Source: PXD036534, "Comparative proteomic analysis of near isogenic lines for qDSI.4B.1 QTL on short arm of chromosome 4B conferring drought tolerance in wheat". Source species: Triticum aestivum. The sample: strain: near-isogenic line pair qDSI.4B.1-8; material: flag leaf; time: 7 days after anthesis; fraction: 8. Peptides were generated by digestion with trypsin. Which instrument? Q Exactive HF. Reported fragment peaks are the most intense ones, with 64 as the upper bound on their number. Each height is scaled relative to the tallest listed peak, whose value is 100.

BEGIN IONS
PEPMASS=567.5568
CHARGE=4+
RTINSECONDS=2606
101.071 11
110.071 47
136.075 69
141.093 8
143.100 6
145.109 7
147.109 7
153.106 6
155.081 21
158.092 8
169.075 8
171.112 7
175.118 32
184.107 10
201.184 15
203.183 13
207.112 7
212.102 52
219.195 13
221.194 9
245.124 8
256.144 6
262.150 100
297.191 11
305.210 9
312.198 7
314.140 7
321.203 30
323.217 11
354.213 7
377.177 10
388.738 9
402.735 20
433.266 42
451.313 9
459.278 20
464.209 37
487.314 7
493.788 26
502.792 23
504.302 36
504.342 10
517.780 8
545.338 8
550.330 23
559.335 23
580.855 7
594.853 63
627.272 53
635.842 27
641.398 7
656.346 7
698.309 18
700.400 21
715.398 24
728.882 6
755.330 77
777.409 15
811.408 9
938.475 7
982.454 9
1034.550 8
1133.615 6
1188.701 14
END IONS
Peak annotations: 175.118 y1; 262.150 y2; 377.177 y3; 464.209 y4; 627.272 y5; 314.140 y5++; 698.309 y6; 755.330 y7; 982.454 y10; 504.342 b2; 641.398 b3; 321.203 b3++; 402.735 b4++; 459.278 b5++; 502.792 b6++; 559.335 b7++; 1188.701 b8; 594.853 b8++; 700.400 b11++; 158.092 y1-NH3; 245.124 y2-NH3; 487.314 b2-NH3; 312.198 b3-H2O++; 493.788 b6-H2O++; 550.330 b7-H2O++; 155.081 int PG; 171.112 int GL; 212.102 int PGG; 110.071 imm(H); 136.075 imm(Y); 305.210 whole tag
Candidates, best first: {"AK(itraq8)HYLSLAPGGLGAYSDSR": "99%"}
Molecular formula: C94[13C]7H159N28[15N]O30; Calculated monoisotopic mass: 2266.2013 Da; Precursor mass error: -1.4 ppm; Intensity explained: 69%; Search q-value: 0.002; Observed mass: 2266.198 Da; Order not fixed by the main ion series: A1-K2